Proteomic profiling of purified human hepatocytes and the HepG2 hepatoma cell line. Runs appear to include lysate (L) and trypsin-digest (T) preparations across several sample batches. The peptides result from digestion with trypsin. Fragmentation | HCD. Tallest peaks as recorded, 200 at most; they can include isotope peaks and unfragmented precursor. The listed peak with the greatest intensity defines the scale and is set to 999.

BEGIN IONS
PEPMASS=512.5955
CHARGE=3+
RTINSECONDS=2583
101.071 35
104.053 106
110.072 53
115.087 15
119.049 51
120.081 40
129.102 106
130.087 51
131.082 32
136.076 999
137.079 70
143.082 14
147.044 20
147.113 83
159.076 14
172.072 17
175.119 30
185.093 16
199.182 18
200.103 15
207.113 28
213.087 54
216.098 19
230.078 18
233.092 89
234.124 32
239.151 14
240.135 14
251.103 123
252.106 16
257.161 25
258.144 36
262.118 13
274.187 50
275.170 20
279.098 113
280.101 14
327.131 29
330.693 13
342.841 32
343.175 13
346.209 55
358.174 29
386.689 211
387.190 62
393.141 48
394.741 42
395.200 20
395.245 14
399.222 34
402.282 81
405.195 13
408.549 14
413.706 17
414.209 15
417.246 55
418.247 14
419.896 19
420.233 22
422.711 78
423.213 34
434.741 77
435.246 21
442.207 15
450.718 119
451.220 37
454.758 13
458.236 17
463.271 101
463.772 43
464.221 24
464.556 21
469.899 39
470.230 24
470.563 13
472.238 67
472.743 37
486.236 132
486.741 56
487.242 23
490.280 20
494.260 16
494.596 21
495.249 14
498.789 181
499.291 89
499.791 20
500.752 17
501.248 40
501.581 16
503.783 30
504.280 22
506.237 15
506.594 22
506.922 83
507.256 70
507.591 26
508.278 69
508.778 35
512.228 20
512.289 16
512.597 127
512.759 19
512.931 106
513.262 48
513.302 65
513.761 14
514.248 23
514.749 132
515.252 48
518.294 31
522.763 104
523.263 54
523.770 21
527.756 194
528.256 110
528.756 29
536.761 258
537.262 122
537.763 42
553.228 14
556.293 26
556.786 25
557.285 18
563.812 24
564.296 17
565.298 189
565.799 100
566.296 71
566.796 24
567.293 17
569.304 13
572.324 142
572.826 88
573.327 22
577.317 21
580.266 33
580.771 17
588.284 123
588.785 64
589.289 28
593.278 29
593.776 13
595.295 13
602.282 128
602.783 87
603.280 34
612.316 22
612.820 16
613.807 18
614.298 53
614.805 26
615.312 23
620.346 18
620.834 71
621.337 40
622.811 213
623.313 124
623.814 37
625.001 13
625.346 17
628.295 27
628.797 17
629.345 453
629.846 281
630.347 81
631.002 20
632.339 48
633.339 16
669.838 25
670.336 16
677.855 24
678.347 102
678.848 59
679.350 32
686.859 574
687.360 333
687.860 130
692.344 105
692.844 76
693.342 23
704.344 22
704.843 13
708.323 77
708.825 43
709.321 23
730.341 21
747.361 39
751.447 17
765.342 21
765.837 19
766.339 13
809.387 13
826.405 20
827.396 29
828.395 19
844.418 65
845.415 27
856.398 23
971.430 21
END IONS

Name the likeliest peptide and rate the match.
YDNFAHRTEVRK (confidence 0.99)

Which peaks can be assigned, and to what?
147.11 [y1] | 402.28 [y3] | 394.74 [y6++] | 463.27 [y7++] | 498.79 [y8++] | 572.32 [y9++] | 629.35 [y10++] | 419.90 [y10+++] | 686.86 [y11++] | 279.10 [b2] | 393.14 [b3] | 129.10 [y1-H2O] | 130.09 [y1-NH3] | 257.16 [y4-H2O++] | 454.76 [y7-NH3++] | 490.28 [y8-NH3++] | 563.81 [y9-NH3++] | 620.35 [y10-H2O++] | 620.83 [y10-NH3++] | 677.86 [y11-H2O++] | 678.35 [y11-NH3++] | 251.10 [a2] | 506.59 [p-H2O+++] | 506.92 [p-NH3+++] | 512.60 [p+++] | 230.08 [internal DN] | 234.12 [internal NF-CO] | 262.12 [internal NF] | 110.07 [immonium H] | 120.08 [immonium F] | 136.08 [immonium Y] | 137.08 [immonium Y iso1] | 252.11 [a2 iso1] | 280.10 [b2 iso1] | 395.25 [y6++ iso1] | 420.23 [y10+++ iso1] | 463.77 [y7++ iso1] | 499.29 [y8++ iso1] | 499.79 [y8++ iso2] | 507.26 [p-NH3+++ iso1] | 507.59 [p-NH3+++ iso2] | 512.93 [p+++ iso1] | 513.26 [p+++ iso2] | 572.83 [y9++ iso1] | 573.33 [y9++ iso2] | 621.34 [y10-NH3++ iso1] | 629.85 [y10++ iso1] | 630.35 [y10++ iso2] | 678.85 [y11-NH3++ iso1] | 679.35 [y11-NH3++ iso2] | 687.36 [y11++ iso1] | 687.86 [y11++ iso2]